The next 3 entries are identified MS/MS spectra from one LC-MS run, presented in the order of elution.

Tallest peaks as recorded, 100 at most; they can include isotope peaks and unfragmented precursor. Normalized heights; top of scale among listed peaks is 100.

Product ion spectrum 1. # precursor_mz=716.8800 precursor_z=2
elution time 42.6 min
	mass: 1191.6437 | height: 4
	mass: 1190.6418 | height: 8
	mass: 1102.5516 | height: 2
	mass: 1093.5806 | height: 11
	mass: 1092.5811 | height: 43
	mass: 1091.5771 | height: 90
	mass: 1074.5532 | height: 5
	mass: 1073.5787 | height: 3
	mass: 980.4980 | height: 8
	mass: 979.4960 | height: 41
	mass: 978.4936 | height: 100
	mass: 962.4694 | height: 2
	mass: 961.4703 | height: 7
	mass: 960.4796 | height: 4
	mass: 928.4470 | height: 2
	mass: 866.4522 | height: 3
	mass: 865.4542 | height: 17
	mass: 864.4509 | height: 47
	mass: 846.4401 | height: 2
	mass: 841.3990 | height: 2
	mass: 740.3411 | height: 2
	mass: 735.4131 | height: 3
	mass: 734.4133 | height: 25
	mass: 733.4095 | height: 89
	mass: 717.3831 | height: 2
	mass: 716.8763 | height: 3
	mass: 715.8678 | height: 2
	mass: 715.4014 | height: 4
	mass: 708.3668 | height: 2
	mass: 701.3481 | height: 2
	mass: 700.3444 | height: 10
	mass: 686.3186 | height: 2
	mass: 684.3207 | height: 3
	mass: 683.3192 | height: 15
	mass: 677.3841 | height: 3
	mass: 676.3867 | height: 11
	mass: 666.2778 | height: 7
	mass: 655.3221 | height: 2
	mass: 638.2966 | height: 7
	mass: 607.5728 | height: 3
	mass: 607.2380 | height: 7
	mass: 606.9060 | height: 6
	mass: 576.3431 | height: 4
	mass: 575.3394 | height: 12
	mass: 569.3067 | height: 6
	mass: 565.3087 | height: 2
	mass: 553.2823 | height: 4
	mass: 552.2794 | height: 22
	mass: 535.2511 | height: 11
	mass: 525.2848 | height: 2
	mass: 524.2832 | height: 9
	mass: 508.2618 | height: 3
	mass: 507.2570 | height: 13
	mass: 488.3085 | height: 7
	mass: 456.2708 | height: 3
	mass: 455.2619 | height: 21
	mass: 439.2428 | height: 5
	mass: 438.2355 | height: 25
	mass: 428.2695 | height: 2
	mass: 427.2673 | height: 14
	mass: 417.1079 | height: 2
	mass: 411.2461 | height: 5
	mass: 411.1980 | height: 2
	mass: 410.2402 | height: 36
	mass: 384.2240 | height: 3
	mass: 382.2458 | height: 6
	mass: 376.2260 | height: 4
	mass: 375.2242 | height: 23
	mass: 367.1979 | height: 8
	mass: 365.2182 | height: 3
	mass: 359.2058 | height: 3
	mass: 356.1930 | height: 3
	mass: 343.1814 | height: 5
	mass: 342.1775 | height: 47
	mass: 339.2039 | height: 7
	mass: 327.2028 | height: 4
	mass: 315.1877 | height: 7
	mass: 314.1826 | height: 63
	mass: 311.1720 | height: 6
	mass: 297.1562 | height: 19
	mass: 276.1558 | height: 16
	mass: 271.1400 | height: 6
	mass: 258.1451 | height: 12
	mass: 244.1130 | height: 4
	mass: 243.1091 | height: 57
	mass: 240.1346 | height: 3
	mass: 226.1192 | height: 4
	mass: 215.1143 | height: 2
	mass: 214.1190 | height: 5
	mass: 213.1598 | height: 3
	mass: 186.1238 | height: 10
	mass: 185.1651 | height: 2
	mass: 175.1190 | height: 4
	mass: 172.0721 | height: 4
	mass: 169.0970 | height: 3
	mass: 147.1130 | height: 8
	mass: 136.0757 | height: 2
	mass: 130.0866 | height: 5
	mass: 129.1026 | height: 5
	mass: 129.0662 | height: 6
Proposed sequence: AGNVLNMGTSIVEK
Match probability: 0.99
Peak assignments: 129.07 b2, 129.10 y1-H2O, 130.09 y1-NH3, 147.11 y1, 172.07 internal GN, 185.17 internal VL-CO, 186.12 internal NV-CO, 213.16 internal VL, 214.12 internal NV, 215.11 a3, 243.11 b3, 244.11 b3 isotope, 258.15 y2-H2O, 271.14 internal GNV, 276.16 y2, 314.18 a4, 315.19 a4 isotope, 327.20 internal NVL, 342.18 b4, 343.18 b4 isotope, 375.22 y3, 376.23 y3 isotope, 384.22 internal GNVL, 427.27 a5, 428.27 a5 isotope, 438.24 b5-NH3, 439.24 b5-NH3 isotope, 455.26 b5, 488.31 y4, 552.28 b6-NH3, 553.28 b6-NH3 isotope, 569.31 b6, 575.34 y5, 576.34 y5 isotope, 676.39 y6, 677.38 y6 isotope, 683.32 b7-NH3, 684.32 b7-NH3 isotope, 700.34 b7, 701.35 b7 isotope, 708.37 prec-NH3++, 716.88 prec++, 717.38 prec++ isotope, 733.41 y7, 734.41 y7 isotope, 735.41 y7 2nd isotope, 740.34 b8-NH3, 846.44 y8-H2O, 864.45 y8, 865.45 y8 isotope, 866.45 y8 2nd isotope, 960.48 y9-H2O, 961.47 y9-NH3, 962.47 y9-NH3 isotope, 978.49 y9, 979.50 y9 isotope, 980.50 y9 2nd isotope, 1074.55 y10-NH3, 1091.58 y10, 1092.58 y10 isotope, 1093.58 y10 2nd isotope, 1190.64 y11, 1191.64 y11 isotope

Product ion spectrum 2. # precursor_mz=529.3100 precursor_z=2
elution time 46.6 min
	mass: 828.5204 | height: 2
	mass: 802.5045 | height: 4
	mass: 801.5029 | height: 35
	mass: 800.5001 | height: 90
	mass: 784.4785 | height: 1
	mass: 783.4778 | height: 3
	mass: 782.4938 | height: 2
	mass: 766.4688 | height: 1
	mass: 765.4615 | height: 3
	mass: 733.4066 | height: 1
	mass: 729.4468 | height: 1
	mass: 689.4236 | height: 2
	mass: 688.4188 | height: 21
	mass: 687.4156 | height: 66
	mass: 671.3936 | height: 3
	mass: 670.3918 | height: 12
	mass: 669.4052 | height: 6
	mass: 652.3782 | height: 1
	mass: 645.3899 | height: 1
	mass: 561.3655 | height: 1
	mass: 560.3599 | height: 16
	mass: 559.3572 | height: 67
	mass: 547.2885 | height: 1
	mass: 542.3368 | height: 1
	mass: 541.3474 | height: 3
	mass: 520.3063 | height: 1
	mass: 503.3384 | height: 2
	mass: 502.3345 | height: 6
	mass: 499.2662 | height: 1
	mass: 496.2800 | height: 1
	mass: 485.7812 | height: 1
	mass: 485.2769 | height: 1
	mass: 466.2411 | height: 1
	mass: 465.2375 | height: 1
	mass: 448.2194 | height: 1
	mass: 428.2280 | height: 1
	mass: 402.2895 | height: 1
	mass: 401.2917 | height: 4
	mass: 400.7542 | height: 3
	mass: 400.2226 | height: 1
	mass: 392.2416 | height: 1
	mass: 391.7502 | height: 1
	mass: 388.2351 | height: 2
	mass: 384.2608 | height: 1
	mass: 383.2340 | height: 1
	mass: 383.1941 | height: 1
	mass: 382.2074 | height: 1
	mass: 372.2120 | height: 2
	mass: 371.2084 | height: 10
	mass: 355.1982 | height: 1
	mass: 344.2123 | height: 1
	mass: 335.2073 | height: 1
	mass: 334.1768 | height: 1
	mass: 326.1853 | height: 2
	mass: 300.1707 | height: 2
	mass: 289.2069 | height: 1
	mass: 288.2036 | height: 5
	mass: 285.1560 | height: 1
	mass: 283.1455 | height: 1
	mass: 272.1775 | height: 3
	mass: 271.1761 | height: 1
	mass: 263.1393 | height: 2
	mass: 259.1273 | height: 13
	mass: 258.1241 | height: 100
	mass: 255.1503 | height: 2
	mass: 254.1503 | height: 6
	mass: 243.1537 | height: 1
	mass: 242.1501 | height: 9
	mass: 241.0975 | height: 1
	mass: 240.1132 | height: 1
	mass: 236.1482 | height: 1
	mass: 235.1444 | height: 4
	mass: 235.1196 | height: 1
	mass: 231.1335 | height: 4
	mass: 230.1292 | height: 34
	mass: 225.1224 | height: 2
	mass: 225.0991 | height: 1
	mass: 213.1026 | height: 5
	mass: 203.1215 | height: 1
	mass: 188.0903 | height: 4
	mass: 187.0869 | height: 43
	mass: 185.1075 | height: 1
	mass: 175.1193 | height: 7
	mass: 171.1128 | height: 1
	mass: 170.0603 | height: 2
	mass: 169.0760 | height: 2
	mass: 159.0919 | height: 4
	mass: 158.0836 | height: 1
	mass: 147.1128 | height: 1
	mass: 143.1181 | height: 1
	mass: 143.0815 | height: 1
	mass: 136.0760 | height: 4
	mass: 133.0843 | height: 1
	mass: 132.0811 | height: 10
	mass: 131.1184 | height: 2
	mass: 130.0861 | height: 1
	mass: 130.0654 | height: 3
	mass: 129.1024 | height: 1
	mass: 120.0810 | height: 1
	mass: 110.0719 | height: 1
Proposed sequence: AWLQGTLLR
Match probability: 0.99
Peak assignments: 159.09 imm(W), 175.12 y1, 230.13 a2, 231.13 a2 isotope, 240.11 b2-H2O, 242.15 internal LQ, 243.15 internal LQ isotope, 258.12 b2, 259.13 b2 isotope, 271.18 y2-NH3, 272.18 internal WL-CO, 288.20 y2, 289.21 y2 isotope, 300.17 internal WL, 335.21 y6-H2O++, 344.21 y6++, 371.21 b3, 372.21 b3 isotope, 384.26 y3-NH3, 391.75 y7-H2O++, 392.24 y7-NH3++, 400.22 internal LQGT, 400.75 y7++, 401.29 y3, 428.23 internal WLQ, 485.28 y8-NH3++, 485.78 y8-NH3++ isotope, 499.27 b4, 502.33 y4, 503.34 y4 isotope, 520.31 prec-H2O++, 541.35 y5-H2O, 559.36 y5, 560.36 y5 isotope, 561.37 y5 2nd isotope, 669.41 y6-H2O, 670.39 y6-NH3, 671.39 y6-NH3 isotope, 687.42 y6, 688.42 y6 isotope, 689.42 y6 2nd isotope, 782.49 y7-H2O, 783.48 y7-NH3, 784.48 y7-NH3 isotope, 800.50 y7, 801.50 y7 isotope, 802.50 y7 2nd isotope

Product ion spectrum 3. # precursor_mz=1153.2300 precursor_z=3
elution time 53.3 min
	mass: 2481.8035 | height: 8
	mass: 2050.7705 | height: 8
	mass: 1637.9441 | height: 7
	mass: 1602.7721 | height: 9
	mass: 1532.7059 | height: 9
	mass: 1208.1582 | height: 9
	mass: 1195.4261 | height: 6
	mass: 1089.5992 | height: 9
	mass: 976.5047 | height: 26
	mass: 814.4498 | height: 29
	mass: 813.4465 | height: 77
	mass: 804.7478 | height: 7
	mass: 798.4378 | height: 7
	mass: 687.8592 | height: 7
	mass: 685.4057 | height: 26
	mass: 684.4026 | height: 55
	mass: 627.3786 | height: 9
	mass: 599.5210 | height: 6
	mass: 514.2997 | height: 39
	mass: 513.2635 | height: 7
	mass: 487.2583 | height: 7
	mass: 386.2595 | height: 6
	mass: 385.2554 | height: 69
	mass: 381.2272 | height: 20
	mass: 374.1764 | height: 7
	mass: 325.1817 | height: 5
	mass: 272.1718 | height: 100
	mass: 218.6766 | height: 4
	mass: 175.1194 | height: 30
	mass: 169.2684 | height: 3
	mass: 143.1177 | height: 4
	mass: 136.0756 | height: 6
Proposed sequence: (ac)-ASTTATALKEEDGQVYC(cam)QPEFLYEGLELPR
Match probability: 0.90
Peak assignments: 136.08 imm(Y), 175.12 y1, 272.17 y2, 385.26 y3, 386.26 y3 isotope, 487.26 internal PEFL, 514.30 y4, 627.38 y5, 684.40 y6, 685.41 y6 isotope, 813.45 y7, 814.45 y7 isotope, 976.50 y8, 1089.60 y9

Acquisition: Biological source: Homo sapiens. Note that fragmentation was by HCD.